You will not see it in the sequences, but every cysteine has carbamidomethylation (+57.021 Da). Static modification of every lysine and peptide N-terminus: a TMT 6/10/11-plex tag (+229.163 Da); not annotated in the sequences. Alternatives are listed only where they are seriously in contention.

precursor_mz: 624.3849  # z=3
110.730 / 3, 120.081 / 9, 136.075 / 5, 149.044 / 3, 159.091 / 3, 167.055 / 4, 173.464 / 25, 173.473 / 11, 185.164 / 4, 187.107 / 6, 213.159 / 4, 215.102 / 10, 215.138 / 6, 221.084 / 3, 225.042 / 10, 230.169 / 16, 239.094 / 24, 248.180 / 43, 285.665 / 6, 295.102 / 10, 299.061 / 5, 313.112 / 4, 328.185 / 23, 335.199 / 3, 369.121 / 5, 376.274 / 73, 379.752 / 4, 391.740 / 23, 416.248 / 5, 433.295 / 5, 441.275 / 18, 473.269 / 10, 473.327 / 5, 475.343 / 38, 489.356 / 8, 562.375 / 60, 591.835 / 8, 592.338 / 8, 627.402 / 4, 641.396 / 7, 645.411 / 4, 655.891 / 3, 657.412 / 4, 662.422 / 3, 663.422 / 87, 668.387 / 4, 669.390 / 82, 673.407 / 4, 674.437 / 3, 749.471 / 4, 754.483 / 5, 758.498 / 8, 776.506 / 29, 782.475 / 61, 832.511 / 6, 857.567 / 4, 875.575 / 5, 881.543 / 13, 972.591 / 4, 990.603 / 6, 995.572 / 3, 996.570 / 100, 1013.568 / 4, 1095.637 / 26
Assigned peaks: b7 at 996.570 | y4 at 663.422 | b4 at 669.390 | y1 at 376.274 | b5 at 782.475 | y3 at 562.375 | y2 at 475.343 | y5 at 776.506 | b8 at 1095.637 | internal LVD at 328.185 | cleaved tag at 230.169 | b6 at 881.543 | b2 at 473.269 | internal VD at 215.102 | y5-H2O at 758.498 | a4 at 641.396 | internal SV at 187.107 | internal LT at 215.138 | y7 at 990.603 | b1 at 416.248 | a5 at 754.483 | y6 at 875.575 | y4-H2O at 645.411 | internal VL-CO at 185.164 | internal VL at 213.159 | y5-H2O++ at 379.752 | y6-H2O at 857.567 | y7-H2O at 972.591 | immonium W at 159.091
Candidate: WGPVLVDVLTSVK
Chance of being right: 99%
Competing matches: nothing close
Mods: only the fixed ones | Share of listed intensity explained: 71% | Bonds covered: 11 of 12 | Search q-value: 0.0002 | Species: Chaetomium thermophilum

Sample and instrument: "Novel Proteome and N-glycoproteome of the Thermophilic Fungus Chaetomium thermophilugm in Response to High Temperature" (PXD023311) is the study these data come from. The sample is from Thermochaetoides thermophila. Conditions of this sample: strain: CGMCC 3.17990; material: mycelium; medium: CCM medium; time: 3 days growth; temperature: 30, 50 and 55 °C mixed in one TMT set; fraction: 9. Enzymatic digestion was performed using trypsin. Fragmentation: HCD; instrument: Q Exactive Plus.